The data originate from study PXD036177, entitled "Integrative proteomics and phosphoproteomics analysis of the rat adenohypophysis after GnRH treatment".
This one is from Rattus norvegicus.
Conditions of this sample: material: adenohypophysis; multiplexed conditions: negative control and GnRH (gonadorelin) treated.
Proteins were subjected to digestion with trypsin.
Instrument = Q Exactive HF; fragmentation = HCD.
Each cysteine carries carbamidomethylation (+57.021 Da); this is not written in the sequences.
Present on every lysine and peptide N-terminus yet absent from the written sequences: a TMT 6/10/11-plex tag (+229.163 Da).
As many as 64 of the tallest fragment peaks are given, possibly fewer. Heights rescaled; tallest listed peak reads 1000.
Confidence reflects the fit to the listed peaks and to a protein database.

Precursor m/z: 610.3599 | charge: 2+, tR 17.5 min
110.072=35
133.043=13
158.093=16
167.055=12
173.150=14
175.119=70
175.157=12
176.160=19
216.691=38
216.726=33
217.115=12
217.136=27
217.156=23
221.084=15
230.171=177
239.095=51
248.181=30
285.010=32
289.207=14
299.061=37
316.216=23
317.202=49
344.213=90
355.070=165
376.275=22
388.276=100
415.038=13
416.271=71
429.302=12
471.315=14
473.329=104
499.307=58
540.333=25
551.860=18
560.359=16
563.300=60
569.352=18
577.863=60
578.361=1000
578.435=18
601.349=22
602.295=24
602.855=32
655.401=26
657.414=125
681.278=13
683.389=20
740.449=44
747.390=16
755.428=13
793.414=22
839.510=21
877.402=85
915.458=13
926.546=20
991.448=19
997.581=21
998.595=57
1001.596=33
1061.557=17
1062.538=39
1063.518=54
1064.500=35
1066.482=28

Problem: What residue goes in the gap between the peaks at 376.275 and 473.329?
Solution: The gap comes to 97.054. The residue that fits is proline (P), residue mass 97.053.

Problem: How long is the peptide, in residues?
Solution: Number of residues: 7.

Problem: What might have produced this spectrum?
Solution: SVM[+15.9949]PSPK 0.99

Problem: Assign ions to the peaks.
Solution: cleaved tag = 230.171 | a1 = 289.207 | b1 = 317.202 | y1 = 376.275 | a2 = 388.276 | b2 = 416.271 | y2 = 473.329 | b3-CH4SO = 499.307 | y3 = 560.359 | b3 = 563.300 | p-CH4SO++ = 578.361 | p-H2O++ = 601.349 | y4 = 657.414 | b5-CH4SO = 683.389 | y5-CH4SO = 740.449 | b5 = 747.390

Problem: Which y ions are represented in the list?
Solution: y1, y2, y3 and y4.

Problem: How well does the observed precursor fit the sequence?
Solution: Theoretical m/z 610.3597; mass error +0.4 ppm.

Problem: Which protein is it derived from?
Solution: Tubulin beta-2A chain (Tubb2a, P85108), residues 168 to 174 (other genes whose proteins hold it: 4).